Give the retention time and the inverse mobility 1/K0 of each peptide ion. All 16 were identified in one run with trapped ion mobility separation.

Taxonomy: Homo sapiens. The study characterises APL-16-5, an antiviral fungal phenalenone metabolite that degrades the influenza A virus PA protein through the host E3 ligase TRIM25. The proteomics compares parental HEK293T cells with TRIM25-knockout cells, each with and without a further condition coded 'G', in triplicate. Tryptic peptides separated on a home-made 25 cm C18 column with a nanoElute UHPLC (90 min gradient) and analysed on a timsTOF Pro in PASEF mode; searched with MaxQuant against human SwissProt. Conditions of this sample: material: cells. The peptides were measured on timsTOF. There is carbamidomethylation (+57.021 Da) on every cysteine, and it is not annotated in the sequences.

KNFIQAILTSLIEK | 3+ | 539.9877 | 89.7 min | 0.846
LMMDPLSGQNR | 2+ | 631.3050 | 44.6 min | 0.927
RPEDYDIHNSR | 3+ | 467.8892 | 7.9 min | 0.802
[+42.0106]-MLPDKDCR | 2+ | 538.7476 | 10.5 min | 0.875
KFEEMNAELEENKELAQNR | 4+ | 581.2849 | 32.3 min | 0.855
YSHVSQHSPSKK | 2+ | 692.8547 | 4.2 min | 0.974
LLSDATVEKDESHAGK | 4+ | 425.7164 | 13.6 min | 0.776
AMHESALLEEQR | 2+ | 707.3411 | 21.0 min | 0.978
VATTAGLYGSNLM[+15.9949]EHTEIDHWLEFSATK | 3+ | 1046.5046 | 69.0 min | 1.199
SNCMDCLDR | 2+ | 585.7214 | 17.8 min | 0.891
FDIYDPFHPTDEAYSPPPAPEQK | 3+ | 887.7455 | 67.2 min | 0.976
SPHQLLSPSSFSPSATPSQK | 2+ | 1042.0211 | 40.1 min | 1.189
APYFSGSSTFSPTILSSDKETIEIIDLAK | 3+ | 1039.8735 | 82.4 min | 1.126
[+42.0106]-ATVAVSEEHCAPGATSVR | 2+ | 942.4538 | 34.5 min | 1.123
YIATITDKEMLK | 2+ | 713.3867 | 36.3 min | 1.049
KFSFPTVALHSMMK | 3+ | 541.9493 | 56.3 min | 0.874